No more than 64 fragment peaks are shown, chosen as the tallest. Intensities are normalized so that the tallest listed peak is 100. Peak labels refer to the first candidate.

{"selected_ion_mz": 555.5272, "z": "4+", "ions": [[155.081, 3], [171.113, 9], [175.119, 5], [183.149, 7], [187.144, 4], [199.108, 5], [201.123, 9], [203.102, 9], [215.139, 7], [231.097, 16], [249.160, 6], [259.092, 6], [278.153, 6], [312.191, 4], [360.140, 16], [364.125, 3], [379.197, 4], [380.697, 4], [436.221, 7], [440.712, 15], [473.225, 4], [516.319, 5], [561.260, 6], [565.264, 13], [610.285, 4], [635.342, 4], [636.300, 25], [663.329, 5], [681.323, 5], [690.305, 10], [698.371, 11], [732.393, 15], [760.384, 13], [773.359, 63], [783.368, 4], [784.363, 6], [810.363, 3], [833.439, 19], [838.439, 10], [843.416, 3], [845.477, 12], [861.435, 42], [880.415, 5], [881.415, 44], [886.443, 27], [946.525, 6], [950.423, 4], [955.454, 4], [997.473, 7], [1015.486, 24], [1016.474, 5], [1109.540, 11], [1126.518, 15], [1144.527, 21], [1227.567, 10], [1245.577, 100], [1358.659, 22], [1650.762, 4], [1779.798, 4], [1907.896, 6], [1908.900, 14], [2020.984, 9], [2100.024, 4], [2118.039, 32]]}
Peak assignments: y2 = 278.153 | y3 = 379.197 | y4 = 436.221 | y5 = 565.264 | y6 = 636.300 | y7 = 773.359 | y8 = 886.443 | y9 = 1015.486 | y10 = 1144.527 | y11 = 1245.577 | y12 = 1358.659 | y14 = 1650.762 | y15 = 1779.798 | y16 = 1907.896 | y17 = 2020.984 | y18 = 2118.039 | b2 = 199.108 | b3 = 312.191 | b6 = 698.371 | b7 = 861.435 | y9-H2O = 997.473 | y10-H2O = 1126.518 | y11-H2O = 1227.567 | y18-H2O = 2100.024 | b7-H2O = 843.416 | a2 = 171.113 | a7 = 833.439 | internal IT-CO = 187.144 | internal TE-CO = 203.102 | internal IT = 215.139 | internal TE = 231.097 | internal EE = 259.092 | internal TEE = 360.140 | internal ITEE = 473.225 | internal PLKEEY = 760.384
Putative IDs:
1. TPLKEEYITEEIHAEGTMK (prob. 99%)
Chemical formula: C97H155N23O34S
Precursor error: -1.4 ppm
Explained intensity: 71%
Bonds covered: 17 of 18
Protein: Cytochrome c oxidase polypeptide VIa (NEMVEDRAFT_v1g236477, A7RMA3)
Measured neutral mass: 2218.080 Da

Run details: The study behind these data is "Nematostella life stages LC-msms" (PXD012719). Sample source (organism): Nematostella vectensis. The protein sample was treated with trypsin for digestion. Instrument: Q Exactive. Peaks come from MaxQuant's processed lists, in which most multiply charged fragments are given as 1+.